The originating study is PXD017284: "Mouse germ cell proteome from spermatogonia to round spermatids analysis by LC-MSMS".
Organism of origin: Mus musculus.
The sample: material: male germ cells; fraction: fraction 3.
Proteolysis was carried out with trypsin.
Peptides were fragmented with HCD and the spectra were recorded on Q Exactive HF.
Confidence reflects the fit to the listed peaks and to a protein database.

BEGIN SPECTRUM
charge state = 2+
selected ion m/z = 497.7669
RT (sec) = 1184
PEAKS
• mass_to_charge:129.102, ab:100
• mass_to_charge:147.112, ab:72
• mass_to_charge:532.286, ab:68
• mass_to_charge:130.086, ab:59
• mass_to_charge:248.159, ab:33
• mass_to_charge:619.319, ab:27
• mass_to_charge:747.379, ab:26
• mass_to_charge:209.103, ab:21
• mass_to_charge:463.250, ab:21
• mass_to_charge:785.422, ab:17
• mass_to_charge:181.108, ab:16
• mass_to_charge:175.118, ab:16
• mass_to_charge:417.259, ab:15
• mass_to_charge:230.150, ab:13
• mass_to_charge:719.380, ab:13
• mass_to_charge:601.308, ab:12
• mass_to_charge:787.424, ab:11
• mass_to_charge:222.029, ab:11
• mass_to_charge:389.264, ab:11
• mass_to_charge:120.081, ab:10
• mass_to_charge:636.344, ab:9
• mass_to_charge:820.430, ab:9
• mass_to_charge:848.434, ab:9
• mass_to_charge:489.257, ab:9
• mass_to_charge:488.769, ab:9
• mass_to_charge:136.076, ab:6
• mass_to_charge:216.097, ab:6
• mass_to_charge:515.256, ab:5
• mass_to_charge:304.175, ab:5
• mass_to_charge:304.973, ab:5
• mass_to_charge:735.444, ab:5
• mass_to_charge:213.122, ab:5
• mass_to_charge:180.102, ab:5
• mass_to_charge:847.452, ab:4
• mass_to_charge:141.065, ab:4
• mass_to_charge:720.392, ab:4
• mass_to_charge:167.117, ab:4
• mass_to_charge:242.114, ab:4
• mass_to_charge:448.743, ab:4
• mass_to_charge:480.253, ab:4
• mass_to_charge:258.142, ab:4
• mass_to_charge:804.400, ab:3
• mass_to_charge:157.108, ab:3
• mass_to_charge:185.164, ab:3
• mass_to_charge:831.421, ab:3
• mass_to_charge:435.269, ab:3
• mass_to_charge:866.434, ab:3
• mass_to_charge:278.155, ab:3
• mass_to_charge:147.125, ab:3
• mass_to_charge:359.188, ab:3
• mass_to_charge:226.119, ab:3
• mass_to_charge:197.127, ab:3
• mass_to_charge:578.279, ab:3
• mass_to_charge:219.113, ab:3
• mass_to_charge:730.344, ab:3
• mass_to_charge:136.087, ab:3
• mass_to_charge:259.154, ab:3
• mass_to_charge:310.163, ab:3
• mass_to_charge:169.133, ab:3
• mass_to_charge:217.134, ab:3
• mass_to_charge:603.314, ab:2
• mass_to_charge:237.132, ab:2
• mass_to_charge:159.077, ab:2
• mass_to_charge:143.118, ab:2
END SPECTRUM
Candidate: RFLN[Deamidated]SQTK (prob. 99%)
PTMs: deamidation on N4; Elemental formula: C43H71N13O14; Precursor error: -5.1 ppm; Bond coverage: 6 of 7; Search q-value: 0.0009; Protein: Leucine-rich repeat-containing protein 47 (Lrrc47, Q505F5); Position in protein: 353-360; Protein's organism: Mus musculus; Precursor neutral mass: 993.519 Da; Stretches of unproven order: R1-F2
Annotation: {"y1-H2O": 129.10, "y1": 147.11, "b4": 532.29, "y1-NH3": 130.09, "y2": 248.16, "b5": 619.32, "b6": 747.38, "y4": 463.25, "b3": 417.26, "y2-H2O": 230.15, "a6": 719.38, "b5-H2O": 601.31, "a3": 389.26, "F immonium": 120.08, "a7": 820.43, "b7": 848.43, "parent-NH3++": 489.26, "parent-H2O++": 488.77, "int. SQ": 216.10, "b4-NH3": 515.26, "b2": 304.18, "y3-NH3": 359.19, "y5": 578.28, "b6-NH3": 730.34, "b5++": 310.16}